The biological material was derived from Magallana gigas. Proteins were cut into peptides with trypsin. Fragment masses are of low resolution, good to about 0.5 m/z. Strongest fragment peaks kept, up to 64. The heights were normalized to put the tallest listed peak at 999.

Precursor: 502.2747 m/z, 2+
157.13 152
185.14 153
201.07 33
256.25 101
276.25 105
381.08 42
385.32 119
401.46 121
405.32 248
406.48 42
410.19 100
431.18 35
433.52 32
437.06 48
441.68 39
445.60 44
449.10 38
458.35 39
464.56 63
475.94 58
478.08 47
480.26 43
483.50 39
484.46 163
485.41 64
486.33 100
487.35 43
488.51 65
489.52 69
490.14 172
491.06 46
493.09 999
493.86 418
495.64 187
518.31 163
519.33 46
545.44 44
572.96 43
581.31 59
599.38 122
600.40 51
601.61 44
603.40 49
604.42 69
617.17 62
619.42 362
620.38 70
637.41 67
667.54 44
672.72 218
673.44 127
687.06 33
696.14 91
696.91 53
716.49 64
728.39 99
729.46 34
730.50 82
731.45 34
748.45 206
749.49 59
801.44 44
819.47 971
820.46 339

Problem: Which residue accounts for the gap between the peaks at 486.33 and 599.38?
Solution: Gap of 113.05 observed, consistent with residue mass 113.08 for leucine or isoleucine (L/I).

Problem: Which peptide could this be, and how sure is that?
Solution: {"AIAETLETR": 0.99}

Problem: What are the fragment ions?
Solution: {"y2+": 276.25, "y3+": 405.32, "y4+": 518.31, "y5+": 619.42, "y6+": 748.45, "y7+": 819.47, "y7++": 410.19, "b2+": 185.14, "b3+": 256.25, "b4+": 385.32, "b5+": 486.33, "b6+": 599.38, "b7+": 728.39, "y6-H2O+": 730.50, "y7-H2O++": 401.46, "b6-H2O+": 581.31, "y1-H2O+ or a2+": 157.13, "precursor-H2O++": 493.09, "y3+ 13C": 406.48, "b5+ 13C": 487.35, "y4+ 13C": 519.33, "b6+ 13C": 600.40, "y5+ 13C": 620.38, "b7+ 13C": 729.46, "y6+ 13C": 749.49, "y7+ 13C": 820.46}

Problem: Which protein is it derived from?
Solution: Ran-GTPase activating protein 1 C-terminal domain-containing protein (A0A8W8LFC7), residues 69 to 77 (other genes whose proteins hold it: 2).

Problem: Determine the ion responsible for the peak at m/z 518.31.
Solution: m/z 518.31 is assigned as y4+, that is, the last 4 residues (LETR), charge 1+.

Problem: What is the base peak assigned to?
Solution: That peak, m/z 493.09, is precursor-H2O++: the whole peptide after loss of water.

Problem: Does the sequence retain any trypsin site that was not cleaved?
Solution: Count: 0.